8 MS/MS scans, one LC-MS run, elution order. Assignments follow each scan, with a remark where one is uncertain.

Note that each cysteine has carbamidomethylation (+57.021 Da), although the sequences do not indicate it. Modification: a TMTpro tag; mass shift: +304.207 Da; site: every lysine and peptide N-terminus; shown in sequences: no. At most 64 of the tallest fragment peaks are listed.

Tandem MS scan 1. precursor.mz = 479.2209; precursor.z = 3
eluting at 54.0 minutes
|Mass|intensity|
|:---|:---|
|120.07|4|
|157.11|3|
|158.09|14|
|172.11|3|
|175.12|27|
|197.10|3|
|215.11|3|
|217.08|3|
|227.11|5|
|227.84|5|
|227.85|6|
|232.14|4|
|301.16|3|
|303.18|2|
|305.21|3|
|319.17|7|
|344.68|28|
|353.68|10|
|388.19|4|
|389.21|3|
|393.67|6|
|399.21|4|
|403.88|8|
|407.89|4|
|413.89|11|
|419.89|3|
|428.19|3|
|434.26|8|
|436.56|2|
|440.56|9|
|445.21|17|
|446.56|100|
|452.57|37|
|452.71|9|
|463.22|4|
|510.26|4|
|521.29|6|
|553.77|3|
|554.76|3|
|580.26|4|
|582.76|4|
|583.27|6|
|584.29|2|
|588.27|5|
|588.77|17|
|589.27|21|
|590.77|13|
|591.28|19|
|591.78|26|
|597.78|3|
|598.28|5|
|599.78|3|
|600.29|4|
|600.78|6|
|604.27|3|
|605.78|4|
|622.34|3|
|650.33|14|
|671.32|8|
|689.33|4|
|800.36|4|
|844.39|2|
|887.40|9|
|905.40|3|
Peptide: ESESRGS(ph)SGR
ID confidence: 65%
Other contenders: ESES(ph)RGSSGR (confidence 25%)
Too few site-determining ions to place the modification firmly.
Species: Homo sapiens | Measured neutral mass: 1434.641 Da
Fragment ions (top candidate):
157.11	y1-H2O
158.09	y1-NH3
175.12	y1
215.11	y2-NH3
217.08	internal-SE
232.14	y2
301.16	y3-H2O
305.21	intact tag
319.17	y3
344.68	y7-H3PO4++
388.19	y4-H3PO4
393.67	y7++
434.26	b1
445.21	y5-H3PO4
446.56	prec-H3PO4+++
452.71	y9-H3PO4++
510.26	b7-H3PO4++
521.29	b2
553.77	b8-H3PO4++
622.34	a3
650.33	b3

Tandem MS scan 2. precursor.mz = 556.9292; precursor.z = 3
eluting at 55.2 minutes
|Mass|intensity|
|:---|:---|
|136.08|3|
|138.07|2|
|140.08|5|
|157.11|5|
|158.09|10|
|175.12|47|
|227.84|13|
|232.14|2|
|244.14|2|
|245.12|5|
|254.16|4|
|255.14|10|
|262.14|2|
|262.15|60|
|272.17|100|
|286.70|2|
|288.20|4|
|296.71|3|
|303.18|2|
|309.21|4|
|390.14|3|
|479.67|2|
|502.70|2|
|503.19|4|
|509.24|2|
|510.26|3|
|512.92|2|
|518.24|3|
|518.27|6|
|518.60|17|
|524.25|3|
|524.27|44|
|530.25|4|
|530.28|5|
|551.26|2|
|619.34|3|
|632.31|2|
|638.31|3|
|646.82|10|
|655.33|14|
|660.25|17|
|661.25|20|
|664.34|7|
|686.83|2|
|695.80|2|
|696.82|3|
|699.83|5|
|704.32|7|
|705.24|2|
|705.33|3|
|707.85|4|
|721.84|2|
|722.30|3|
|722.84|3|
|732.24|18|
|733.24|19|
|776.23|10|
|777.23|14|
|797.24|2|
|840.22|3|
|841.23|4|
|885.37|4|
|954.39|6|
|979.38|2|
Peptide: RRS(ph)YGNSSDSR
ID confidence: 70%
Other contenders: none of these (confidence 30%)
Measured neutral mass: 1667.766 Da
Fragment ions:
136.08	Y immonium
157.11	y1-H2O
158.09	y1-NH3
175.12	y1
244.14	y2-H2O
245.12	y2-NH3
262.15	y2
309.21	b2++
524.27	prec-H3PO4+++
551.26	prec-NH3+++
655.33	b9-H3PO4++
695.80	b9-NH3++
704.32	b9++
722.30	y7
885.37	y8
954.39	y9-H3PO4

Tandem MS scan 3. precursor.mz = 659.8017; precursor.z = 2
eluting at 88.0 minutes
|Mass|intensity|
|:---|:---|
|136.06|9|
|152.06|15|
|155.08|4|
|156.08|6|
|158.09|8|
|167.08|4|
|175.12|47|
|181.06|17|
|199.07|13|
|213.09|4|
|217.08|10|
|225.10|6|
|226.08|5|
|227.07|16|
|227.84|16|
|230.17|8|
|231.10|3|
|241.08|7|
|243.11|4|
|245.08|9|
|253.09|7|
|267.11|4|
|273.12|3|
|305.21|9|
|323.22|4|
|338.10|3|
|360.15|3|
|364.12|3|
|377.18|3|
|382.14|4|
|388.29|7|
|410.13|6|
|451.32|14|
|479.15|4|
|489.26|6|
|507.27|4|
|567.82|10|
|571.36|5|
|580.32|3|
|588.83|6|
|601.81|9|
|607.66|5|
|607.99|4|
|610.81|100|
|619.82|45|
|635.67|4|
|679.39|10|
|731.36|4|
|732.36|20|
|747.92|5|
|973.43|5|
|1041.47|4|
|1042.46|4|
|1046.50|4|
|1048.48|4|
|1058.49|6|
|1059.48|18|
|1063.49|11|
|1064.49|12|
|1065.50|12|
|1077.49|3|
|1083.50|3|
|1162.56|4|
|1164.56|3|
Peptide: S(ph)DNQISDR
ID confidence: 75%
Other contenders: none of these (confidence 25%)
Measured neutral mass: 1317.589 Da
Fragment ions:
158.09	y1-NH3
175.12	y1
273.12	y2-NH3
305.21	intact tag
360.15	y3-NH3
377.18	y3
489.26	b2-H3PO4
610.81	prec-H3PO4++
731.36	b4-H3PO4
732.36	y6
1046.50	b7-H3PO4

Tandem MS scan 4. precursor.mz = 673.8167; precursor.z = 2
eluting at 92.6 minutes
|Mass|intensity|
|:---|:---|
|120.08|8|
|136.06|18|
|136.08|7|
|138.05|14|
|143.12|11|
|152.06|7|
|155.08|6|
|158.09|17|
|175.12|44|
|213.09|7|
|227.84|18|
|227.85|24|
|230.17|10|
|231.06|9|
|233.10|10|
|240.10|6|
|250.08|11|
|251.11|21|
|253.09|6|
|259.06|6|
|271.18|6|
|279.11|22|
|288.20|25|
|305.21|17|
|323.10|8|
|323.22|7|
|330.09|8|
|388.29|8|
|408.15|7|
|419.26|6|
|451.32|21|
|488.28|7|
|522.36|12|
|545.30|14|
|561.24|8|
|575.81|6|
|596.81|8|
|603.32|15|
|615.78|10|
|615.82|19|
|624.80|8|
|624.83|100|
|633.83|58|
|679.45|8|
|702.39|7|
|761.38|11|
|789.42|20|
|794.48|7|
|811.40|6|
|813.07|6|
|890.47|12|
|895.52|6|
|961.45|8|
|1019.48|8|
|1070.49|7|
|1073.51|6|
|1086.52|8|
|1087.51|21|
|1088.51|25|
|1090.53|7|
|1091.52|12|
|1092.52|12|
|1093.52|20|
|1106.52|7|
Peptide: NS(ph)SEQELR
ID confidence: 80%
Other contenders: none of these (confidence 20%)
Measured neutral mass: 1345.619 Da
Fragment ions:
158.09	y1-NH3
175.12	y1
271.18	y2-NH3
288.20	y2
305.21	intact tag
419.26	b1
488.28	b2-H3PO4
545.30	y4
624.83	prec-H3PO4++
761.38	y6
961.45	b6-H3PO4

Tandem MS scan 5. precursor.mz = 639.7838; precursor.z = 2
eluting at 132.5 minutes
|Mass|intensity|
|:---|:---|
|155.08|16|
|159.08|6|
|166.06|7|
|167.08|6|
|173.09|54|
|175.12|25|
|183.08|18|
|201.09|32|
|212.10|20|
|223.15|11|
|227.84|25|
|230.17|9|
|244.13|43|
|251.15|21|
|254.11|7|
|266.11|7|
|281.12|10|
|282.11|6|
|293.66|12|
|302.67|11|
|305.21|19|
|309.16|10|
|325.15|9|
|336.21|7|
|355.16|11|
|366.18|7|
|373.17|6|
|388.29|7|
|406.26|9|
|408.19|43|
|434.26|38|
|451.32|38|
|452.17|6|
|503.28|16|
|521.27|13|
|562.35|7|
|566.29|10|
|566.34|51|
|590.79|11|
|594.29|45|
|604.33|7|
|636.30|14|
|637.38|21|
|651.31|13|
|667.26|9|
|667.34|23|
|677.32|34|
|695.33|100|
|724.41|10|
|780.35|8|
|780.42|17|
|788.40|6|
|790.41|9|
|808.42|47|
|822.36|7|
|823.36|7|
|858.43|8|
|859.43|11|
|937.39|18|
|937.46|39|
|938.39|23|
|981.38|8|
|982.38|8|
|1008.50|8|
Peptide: ECTIEAT(ph)A
ID confidence: 80%
Other contenders: none of these (confidence 20%)
Measured neutral mass: 1277.553 Da
Fragment ions:
173.09	y2-H3PO4
183.08	internal-EA-H2O
201.09	internal-EA
244.13	y3-H3PO4
305.21	intact tag
373.17	y4-H3PO4
406.26	a1
434.26	b1
566.29	a2
590.79	prec-H3PO4++
594.29	b2
667.26	y6-H2O
667.34	a3
677.32	b3-H2O
695.33	b3
780.42	a4
790.41	b4-H2O
808.42	b4
937.46	b5
1008.50	b6

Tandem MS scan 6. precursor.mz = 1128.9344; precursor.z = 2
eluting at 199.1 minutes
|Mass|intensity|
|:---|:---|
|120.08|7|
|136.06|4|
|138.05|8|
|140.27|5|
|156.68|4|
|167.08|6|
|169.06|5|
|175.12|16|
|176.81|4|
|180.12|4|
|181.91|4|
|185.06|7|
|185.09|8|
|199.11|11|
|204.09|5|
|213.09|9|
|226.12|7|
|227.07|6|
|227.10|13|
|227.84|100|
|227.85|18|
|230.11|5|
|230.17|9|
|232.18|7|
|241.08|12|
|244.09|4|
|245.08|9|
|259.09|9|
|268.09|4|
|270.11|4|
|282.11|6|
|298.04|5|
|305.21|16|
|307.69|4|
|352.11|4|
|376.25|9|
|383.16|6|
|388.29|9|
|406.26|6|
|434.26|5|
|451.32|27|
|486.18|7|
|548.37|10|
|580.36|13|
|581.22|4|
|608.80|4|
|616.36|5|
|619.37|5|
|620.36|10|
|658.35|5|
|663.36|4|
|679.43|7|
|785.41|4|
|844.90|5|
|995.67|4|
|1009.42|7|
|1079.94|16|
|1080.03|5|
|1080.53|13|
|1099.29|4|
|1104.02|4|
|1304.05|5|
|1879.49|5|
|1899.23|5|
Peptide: no confident match
Measured neutral mass: 2255.854 Da

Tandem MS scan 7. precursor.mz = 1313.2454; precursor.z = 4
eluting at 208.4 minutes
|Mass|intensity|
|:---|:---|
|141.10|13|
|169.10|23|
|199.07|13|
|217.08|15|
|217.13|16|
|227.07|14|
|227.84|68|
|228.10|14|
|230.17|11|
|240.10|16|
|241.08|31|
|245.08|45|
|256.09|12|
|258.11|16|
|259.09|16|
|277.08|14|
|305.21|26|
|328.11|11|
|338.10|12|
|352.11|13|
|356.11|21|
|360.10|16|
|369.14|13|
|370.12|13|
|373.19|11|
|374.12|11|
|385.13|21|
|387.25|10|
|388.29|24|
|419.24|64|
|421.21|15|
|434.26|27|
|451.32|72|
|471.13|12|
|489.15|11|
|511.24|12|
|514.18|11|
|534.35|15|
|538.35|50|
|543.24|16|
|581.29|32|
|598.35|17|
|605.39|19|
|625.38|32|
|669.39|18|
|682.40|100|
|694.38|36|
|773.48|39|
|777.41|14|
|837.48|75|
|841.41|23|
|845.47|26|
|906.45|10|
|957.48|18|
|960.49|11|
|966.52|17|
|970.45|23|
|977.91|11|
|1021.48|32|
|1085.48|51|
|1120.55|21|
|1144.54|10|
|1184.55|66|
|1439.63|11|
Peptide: unknown
Measured neutral mass: 5248.952 Da

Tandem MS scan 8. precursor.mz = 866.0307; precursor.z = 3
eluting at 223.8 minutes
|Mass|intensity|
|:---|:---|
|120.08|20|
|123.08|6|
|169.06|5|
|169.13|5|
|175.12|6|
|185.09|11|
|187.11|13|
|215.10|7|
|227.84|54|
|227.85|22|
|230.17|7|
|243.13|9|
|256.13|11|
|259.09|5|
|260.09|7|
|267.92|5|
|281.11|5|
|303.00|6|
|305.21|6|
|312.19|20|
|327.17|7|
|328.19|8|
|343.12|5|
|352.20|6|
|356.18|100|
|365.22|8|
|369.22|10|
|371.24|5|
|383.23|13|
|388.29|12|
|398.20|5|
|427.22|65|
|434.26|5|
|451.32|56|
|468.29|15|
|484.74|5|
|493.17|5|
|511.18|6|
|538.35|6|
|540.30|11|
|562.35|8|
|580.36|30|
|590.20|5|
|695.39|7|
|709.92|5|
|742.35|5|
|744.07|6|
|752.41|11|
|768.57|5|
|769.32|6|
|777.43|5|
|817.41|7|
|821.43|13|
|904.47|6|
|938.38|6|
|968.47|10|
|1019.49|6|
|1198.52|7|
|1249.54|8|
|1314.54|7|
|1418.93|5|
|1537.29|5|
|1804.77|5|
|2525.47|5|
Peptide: not identified
Measured neutral mass: 2595.070 Da

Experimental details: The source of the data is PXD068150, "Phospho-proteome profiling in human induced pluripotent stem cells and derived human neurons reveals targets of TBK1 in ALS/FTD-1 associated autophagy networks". Species: Homo sapiens. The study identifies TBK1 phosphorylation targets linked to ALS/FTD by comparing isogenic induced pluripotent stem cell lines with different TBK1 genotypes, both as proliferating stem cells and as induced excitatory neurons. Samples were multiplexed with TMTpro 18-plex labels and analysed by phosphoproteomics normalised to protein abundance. Recorded for this sample: method: TMTpro 18-plex, Orbitrap HCD MS2. The protease used was trypsin. Fragmentation mode: HCD.